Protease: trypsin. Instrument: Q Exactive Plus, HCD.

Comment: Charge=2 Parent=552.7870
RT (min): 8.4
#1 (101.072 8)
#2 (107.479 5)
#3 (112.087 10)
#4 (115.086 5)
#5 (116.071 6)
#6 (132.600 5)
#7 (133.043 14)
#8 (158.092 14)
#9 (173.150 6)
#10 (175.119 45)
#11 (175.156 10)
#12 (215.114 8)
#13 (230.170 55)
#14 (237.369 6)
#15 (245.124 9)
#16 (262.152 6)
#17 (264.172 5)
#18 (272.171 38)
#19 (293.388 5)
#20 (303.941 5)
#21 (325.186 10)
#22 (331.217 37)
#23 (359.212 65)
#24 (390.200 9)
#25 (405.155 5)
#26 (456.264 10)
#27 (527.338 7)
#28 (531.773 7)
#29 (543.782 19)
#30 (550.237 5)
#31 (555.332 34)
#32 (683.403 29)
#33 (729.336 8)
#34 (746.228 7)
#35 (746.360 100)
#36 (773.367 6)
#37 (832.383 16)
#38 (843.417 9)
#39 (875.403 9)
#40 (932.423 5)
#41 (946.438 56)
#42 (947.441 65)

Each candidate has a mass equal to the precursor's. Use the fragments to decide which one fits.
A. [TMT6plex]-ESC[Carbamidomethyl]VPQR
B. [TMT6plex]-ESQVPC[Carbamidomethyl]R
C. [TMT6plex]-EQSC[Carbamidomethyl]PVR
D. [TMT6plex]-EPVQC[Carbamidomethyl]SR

The answer is D.

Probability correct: 99%
Peak labels: 101.07 [immonium Q] | 112.09 [immonium R-NH3] | 133.04 [immonium C(cam)] | 158.09 [y1-NH3] | 175.12 [y1] | 230.17 [whole tag] | 245.12 [y2-NH3] | 262.15 [y2] | 325.19 [int(PVQ)] | 331.22 [a1] | 359.21 [b1] | 405.16 [y3-NH3] | 456.26 [b2] | 527.34 [a3] | 543.78 [prec-H2O++] | 550.24 [y4] | 555.33 [b3] | 683.40 [b4] | 729.34 [y6-NH3] | 746.36 [y6] | 843.42 [b5]